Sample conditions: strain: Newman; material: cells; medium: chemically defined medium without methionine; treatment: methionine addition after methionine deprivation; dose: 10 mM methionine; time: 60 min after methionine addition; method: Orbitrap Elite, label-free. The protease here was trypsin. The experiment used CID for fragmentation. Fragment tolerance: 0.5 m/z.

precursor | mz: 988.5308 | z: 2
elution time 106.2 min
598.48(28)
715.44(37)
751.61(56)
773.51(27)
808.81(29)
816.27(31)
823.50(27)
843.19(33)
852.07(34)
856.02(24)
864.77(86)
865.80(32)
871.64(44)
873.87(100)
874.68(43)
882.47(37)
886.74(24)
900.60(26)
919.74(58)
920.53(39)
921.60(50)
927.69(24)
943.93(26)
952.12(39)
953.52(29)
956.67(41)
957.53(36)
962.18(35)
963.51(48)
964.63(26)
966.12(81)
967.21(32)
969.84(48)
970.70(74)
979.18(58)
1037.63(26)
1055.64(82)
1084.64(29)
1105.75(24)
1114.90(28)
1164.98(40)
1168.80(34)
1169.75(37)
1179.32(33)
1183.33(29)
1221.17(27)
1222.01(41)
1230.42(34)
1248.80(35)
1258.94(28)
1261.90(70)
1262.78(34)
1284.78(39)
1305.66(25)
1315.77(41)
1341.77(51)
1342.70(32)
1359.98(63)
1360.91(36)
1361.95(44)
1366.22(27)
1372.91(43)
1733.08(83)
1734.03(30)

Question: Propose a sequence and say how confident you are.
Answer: VLFDEGFIALRPSGTEPK 99%

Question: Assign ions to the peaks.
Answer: 715.44 y7, 751.61 y14 2+, 808.81 b7 or y15 2+, 871.64 y8, 921.60 b8, 1037.63 y10-H2O, 1055.64 y10, 1105.75 b10, 1168.80 y11, 1261.90 b11, 1262.78 b11 M+1, 1315.77 y12, 1372.91 y13, 1733.08 b16, 1734.03 b16 M+1